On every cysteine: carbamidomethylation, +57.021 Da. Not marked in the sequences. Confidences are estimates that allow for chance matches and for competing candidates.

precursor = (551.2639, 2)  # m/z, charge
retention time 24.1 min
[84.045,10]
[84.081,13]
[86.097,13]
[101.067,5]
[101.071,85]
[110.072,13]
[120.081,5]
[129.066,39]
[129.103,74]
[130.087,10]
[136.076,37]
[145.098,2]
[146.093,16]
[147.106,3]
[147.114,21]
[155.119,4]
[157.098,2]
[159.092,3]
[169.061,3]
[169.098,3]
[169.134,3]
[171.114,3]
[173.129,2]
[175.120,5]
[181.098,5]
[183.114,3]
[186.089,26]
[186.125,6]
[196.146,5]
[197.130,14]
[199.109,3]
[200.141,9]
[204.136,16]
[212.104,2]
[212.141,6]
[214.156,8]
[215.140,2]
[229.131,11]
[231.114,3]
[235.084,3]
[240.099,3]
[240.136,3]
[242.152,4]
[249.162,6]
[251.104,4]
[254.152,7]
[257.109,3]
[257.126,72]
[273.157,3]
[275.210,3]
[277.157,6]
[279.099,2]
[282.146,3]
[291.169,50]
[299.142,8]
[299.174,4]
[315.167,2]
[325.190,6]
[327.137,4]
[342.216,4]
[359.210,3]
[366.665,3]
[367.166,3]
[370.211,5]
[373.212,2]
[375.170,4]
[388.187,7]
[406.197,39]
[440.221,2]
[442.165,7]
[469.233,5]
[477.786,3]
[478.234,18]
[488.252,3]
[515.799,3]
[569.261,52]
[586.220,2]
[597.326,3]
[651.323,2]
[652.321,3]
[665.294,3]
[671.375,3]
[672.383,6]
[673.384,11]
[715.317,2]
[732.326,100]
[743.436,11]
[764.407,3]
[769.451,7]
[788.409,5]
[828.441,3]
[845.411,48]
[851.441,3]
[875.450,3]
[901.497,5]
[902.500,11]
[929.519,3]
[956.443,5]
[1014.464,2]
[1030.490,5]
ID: AGQIYYDSGK (prob. 0.99)
Precursor error: -0.5 ppm; Cleavages seen: 9 of 9; Observed mass: 1100.513 Da; Residues the ladder does not order: none
Fragment assignments:
147.114 y1
204.136 y2
291.169 y3
406.197 y4
569.261 y5
732.326 y6
366.665 y6 2+
845.411 y7
1030.490 y9
129.066 b2
257.126 b3
370.211 b4
129.103 y1-H2O
130.087 y1-NH3
186.125 y2-H2O
273.157 y3-H2O
388.187 y4-H2O
956.443 y8-NH3
478.234 y8-H2O 2+
240.099 b3-NH3
101.071 a2
229.131 a3
342.216 a4
186.089 int GQ
214.156 int QI-CO
242.152 int QI
249.162 int IY-CO
251.104 int YD-CO
277.157 int IY
279.099 int YD
299.142 int YY-CO
299.174 int GQI
327.137 int YY
440.221 int IYY
442.165 int YYD
84.045 Imm-Q-NH3
84.081 Imm-K-NH3
86.097 Imm-L/I
136.076 Imm-Y

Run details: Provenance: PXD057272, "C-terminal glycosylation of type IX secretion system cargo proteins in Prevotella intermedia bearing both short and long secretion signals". Origin (species): Prevotella intermedia ATCC 25611 = DSM 20706. Experimental condition: strain: ATCC 25611; medium: brain-heart infusion and tryptic soy broth with hemin, vitamin K and cysteine; time: 24 h growth. The proteins underwent trypsin digestion. The experiment used Orbitrap Fusion Lumos as its mass spectrometer.